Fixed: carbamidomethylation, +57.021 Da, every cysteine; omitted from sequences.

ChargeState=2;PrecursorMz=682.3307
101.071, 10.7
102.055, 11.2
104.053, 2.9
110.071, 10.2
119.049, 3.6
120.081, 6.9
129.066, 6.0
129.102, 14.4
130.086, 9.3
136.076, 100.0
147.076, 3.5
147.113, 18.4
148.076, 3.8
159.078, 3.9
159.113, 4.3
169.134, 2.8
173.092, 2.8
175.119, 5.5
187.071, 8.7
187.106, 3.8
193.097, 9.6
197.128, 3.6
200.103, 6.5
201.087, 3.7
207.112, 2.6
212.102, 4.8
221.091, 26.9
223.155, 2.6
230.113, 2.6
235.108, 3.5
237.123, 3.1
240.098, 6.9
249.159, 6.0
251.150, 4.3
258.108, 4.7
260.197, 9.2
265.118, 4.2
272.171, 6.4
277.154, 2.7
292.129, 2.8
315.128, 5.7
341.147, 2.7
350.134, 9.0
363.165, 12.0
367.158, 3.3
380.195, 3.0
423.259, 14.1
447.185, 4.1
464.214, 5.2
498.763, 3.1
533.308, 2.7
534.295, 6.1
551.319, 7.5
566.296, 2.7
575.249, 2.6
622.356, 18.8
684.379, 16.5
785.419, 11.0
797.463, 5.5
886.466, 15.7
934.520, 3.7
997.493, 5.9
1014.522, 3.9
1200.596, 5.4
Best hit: YGEQTYAQYLK
Est. probability: 99%
Mass error: +0.9 ppm; Bond coverage: 10 of 10; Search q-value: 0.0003; Neutral mass: 1362.647 Da; Order not shown by the fragments: none
Ion assignments: 101.071 is immonium Q, 102.055 is immonium E, 129.102 is y1-H2O, 130.086 is y1-NH3, 136.076 is immonium Y, 147.113 is y1, 159.078 is GE-CO internal, 187.071 is GE internal, 193.097 is a2, 200.103 is AQ internal, 207.112 is YA-CO internal, 212.102 is QT-H2O internal, 221.091 is b2, 230.113 is QT internal, 235.108 is YA internal, 237.123 is TY-CO internal, 240.098 is EQ-H2O internal, 249.159 is YL-CO internal, 258.108 is EQ internal, 260.197 is y2, 265.118 is TY internal, 277.154 is YL internal, 292.129 is QY internal, 315.128 is GEQ internal, 350.134 is b3, 363.165 is YAQ internal, 423.259 is y3, 464.214 is QTYA internal, 498.763 is y8-H2O^2, 533.308 is y4-H2O, 534.295 is y4-NH3, 551.319 is y4, 622.356 is y5, 785.419 is y6, 886.466 is y7, 997.493 is y8-NH3, 1014.522 is y8, 1200.596 is y10

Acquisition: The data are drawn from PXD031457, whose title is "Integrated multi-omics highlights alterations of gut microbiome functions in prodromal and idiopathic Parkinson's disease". Conditions of this sample: organism: human gut metagenome; material: feces. Protein cleavage by trypsin. Instrument | Q Exactive HF.